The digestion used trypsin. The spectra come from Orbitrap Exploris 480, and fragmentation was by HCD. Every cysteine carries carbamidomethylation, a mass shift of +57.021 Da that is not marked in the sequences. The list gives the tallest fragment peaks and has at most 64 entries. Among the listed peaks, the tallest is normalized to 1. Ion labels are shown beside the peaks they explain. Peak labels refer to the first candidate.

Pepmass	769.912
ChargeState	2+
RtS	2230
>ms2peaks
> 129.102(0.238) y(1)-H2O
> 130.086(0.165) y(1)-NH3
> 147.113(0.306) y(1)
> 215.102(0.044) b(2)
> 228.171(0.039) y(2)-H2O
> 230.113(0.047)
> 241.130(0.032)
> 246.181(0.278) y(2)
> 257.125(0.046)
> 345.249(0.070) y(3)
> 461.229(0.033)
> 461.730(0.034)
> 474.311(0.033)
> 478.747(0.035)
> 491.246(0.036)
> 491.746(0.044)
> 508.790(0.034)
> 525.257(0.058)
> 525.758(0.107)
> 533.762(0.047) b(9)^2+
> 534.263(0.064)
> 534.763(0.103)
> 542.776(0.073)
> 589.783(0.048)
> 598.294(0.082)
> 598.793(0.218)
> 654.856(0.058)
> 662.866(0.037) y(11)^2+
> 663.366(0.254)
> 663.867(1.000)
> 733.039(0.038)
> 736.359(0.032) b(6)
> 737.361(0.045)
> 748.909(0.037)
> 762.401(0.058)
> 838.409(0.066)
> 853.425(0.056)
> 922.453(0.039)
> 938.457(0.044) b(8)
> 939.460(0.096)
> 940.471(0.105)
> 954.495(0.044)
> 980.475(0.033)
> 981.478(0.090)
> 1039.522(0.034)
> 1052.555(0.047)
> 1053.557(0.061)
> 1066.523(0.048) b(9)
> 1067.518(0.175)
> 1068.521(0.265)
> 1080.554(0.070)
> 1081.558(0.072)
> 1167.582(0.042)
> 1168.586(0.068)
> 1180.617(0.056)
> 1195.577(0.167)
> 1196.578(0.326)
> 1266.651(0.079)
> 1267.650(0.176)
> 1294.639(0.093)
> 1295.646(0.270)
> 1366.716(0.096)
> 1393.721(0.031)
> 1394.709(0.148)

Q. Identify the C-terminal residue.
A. Lysine, K.

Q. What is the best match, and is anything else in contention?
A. VDTRYTTTQQVVK (99%)

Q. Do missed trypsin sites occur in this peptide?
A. Yes, 1; the enzyme did not cut after R4.